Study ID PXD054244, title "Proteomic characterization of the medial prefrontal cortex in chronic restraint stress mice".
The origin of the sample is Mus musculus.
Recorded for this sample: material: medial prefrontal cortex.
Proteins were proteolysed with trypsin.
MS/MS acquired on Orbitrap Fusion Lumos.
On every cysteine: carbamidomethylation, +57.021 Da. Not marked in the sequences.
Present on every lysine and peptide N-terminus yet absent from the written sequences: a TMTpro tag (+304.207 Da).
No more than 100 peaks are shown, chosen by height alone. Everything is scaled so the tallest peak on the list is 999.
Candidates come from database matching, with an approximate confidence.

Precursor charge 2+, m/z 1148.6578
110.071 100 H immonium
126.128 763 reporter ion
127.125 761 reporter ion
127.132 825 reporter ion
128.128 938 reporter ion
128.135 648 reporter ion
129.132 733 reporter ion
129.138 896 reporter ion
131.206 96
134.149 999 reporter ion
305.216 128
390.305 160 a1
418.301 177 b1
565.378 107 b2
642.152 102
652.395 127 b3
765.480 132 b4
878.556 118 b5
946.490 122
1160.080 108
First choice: IFSIIAEGEMHEAIK
Probability: 0.90
Precursor mass error: +9.4 ppm
Backbone bonds with an ion: 5 of 14
Protein match: Importin-5 (Ipo5, Q8BKC5)
Taxon: Mus musculus